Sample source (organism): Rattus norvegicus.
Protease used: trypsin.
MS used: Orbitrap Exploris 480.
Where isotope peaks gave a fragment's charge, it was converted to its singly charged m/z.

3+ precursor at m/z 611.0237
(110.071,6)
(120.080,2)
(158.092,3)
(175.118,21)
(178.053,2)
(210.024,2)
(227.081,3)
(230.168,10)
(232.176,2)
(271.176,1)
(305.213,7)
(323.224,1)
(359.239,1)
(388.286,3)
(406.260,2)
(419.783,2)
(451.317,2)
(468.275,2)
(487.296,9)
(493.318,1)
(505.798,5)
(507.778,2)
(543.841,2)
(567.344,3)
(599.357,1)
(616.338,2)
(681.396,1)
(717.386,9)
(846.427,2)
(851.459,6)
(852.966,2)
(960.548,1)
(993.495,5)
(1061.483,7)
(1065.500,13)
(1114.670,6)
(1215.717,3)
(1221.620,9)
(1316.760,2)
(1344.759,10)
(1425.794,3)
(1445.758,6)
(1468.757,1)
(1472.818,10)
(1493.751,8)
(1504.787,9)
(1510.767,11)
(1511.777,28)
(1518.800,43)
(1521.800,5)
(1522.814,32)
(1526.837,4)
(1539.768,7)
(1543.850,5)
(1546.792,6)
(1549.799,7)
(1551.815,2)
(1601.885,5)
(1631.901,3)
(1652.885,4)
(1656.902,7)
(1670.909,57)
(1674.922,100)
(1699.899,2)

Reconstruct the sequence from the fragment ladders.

The precursor's neutral mass is 1830.049 Da, given m/z 611.0237 and charge 3+.

The y-ion series, read from the C-terminus, with a start of 19.018 (water plus a proton):
y1 175.118: +156.100 = R
y3 359.239: +184.121 = maybe A + L/I; order not shown
y4 487.296: +128.057 = Q
y5 616.338: +129.042 = E
y6 717.386: +101.048 = T
y7 846.427: +129.041 = E
y8 993.495: +147.068 = F
y9 1425.794: +432.299 = K(+304.21)
From the last y ion up to MH+: 405.26 = T with the terminal +304.21

Stepping through the b ions from the N-terminus, beginning from a proton (1.007):
b1 406.260: +405.253 = T with the terminal +304.21
b? 1114.670: +708.410 = an open gap
b? 1215.717: +101.047 = T
b? 1344.759: +129.042 = E
b? 1472.818: +128.059 = Q
b? 1543.850: +71.032 = A
MH+ less water exceeds the last b ion by 269.20, corresponding to maybe L/I + R; order not shown

Between the cleavages of b 1543.850 and y 175.118, by the precursor mass: 113.10 = L/I

Calculated mass 1830.050 Da; matched peptide (tmtpro)-TK(tmtpro)FETEQALR. Caveat: nothing in these steps tells L from I.

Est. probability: 0.99
Matched peaks: 175.118 is y1 | 359.239 is y3 | 487.296 is y4 | 616.338 is y5 | 717.386 is y6 | 846.427 is y7 | 993.495 is y8 | 1425.794 is y9 | 406.260 is b1 | 419.783 is b2^2 | 493.318 is b3^2 | 1114.670 is b4 | 1215.717 is b5 | 1344.759 is b6 | 1472.818 is b7 | 1543.850 is b8 | 158.092 is y1-NH3 | 271.176 is y2-NH3 | 599.357 is b5-H2O^2 | 1526.837 is b8-NH3 | 1316.760 is a6 | 120.080 is Imm-F | 305.213 is tag ion